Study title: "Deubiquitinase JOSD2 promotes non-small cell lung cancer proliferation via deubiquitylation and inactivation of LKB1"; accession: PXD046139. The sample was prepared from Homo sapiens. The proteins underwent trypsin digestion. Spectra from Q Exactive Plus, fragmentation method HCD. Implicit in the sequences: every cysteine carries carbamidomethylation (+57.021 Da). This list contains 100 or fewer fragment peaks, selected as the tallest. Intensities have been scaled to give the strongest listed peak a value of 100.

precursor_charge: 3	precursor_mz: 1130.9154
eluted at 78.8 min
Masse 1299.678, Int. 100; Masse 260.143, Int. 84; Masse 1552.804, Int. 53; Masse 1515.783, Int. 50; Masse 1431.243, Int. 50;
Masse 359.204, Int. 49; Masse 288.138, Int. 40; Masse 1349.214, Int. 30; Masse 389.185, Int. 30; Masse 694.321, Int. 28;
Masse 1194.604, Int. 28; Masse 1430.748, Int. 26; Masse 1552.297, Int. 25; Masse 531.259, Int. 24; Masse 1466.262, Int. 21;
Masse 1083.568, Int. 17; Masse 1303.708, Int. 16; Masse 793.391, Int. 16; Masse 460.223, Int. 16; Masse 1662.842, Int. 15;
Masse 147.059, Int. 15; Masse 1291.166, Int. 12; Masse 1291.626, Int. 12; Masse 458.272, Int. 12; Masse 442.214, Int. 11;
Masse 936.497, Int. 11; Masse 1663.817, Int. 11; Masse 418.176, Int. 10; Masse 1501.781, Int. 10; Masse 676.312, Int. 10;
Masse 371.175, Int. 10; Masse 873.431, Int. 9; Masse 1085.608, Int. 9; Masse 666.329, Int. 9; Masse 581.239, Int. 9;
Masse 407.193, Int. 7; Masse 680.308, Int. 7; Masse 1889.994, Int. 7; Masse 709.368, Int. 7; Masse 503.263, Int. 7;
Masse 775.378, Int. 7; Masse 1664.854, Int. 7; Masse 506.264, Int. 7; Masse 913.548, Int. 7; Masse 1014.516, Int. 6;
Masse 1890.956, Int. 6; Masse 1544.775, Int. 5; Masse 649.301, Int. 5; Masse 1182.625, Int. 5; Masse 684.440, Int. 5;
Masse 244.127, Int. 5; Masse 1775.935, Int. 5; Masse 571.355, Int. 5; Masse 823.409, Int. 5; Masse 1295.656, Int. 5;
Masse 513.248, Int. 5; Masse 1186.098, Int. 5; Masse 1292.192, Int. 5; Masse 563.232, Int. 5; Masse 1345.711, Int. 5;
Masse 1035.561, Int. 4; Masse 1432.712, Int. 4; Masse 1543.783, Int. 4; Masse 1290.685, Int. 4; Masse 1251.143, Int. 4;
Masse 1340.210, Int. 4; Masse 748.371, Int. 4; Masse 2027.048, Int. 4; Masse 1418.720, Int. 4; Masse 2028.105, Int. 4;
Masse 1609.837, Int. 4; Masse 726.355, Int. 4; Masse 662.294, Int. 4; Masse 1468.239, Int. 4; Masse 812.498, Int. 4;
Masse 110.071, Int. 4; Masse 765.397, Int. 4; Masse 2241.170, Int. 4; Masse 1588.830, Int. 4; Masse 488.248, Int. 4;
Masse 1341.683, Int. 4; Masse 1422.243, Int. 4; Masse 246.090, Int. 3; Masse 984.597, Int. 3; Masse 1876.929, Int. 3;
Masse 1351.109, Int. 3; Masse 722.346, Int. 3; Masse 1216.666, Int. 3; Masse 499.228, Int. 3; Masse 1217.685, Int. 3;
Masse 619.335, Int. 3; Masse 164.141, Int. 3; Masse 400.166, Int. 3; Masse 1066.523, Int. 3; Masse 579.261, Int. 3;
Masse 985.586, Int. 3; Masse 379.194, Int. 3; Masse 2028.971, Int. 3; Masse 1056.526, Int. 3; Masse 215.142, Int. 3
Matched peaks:
| m/z | ion |
|---|---|
| 359.204 | y3 |
| 458.272 | y4 |
| 571.355 | y5 |
| 684.440 | y6 |
| 812.498 | y7 |
| 913.548 | y8 |
| 1216.666 | y11 |
| 1303.708 | y12 |
| 1418.720 | y13 |
| 1515.783 | y14 |
| 1662.842 | y15 |
| 1775.935 | y16 |
| 1889.994 | y17 |
| 2027.048 | y18 |
| 1194.604 | y21^2+ |
| 1251.143 | y22^2+ |
| 1299.678 | y23^2+ |
| 1349.214 | y24^2+ |
| 1430.748 | y25^2+ |
| 1466.262 | y26^2+ |
| 1501.781 | y27^2+ |
| 1552.297 | y28^2+ |
| 288.138 | b2 |
| 389.185 | b3 |
| 460.223 | b4 |
| 531.259 | b5 |
| 694.321 | b6 |
| 793.391 | b7 |
| 823.409 | y15-17^2+ |
| 936.497 | y17-18^2+ |
| 1186.098 | y21-17^2+ |
| 1291.166 | y23-17^2+ |
| 1340.210 | y24-18^2+ |
| 1422.243 | y25-17^2+ |
| 1543.783 | y28-17^2+ |
| 371.175 | b3-18 |
| 442.214 | b4-18 |
| 513.248 | b5-18 |
| 676.312 | b6-18 |
| 775.378 | b7-18 |
| 147.059 | a1 |
| 260.143 | a2 |
| 503.263 | a5 |
| 666.329 | a6 |
| 765.397 | a7 |
| 244.127 | int TAA |
| 407.193 | int TAAY |
| 499.228 | int PTYH |
| 709.368 | int PLPTYH |
| 726.355 | int PTYHNL |
| 110.071 | imm(H) |
| 1431.243 | y25^2+ isotope |
| 1552.804 | y28^2+ isotope |
Best hit: [+43.0058]-MITAAYVPLPTYHNLFPDSMTATQLLVPSR - 0.85
Mods: carbamylation on the N-terminus
Precursor error: +2.7 ppm
Bonds covered: 22 of 29
Species: Homo sapiens
Residues the ladder does not order: M1-I2, P10-Y12, M20-A22, P28-R30